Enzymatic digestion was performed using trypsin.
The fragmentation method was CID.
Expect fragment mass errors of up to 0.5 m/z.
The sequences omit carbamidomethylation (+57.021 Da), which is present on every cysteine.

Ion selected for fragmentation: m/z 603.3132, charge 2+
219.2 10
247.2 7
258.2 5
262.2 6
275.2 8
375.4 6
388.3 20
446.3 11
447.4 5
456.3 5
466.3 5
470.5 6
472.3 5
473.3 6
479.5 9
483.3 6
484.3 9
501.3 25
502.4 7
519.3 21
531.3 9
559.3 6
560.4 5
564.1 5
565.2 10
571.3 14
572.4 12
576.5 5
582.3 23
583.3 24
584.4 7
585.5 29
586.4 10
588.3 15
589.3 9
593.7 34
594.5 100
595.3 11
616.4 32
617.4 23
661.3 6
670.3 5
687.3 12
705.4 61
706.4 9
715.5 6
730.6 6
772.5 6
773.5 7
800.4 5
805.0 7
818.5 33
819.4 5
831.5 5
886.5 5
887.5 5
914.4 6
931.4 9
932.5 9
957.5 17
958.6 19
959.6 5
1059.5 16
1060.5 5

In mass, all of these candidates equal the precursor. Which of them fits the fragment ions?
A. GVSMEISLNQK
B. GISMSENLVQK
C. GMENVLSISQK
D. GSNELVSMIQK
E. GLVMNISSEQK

Final answer: D, GSNELVSMIQK.

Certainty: 99%
Ions assigned: 258.2: y2-NH3, 275.2: y2, 388.3: y3 or b4, 473.3: a5, 483.3: b5-H2O, 484.3: b5-NH3, 501.3: b5, 519.3: y4, 531.3: y9 2+, 582.3: b6-H2O, 583.3: b6-NH3, 584.4: b6-NH3 iso1, 588.3: y5-H2O, 594.5: parent-H2O 2+, 670.3: b7-NH3, 687.3: b7, 705.4: y6, 706.4: y6 iso1, 818.5: y7, 819.4: y7 iso1, 914.4: b9-NH3, 931.4: b9, 1059.5: b10, 1060.5: b10 iso1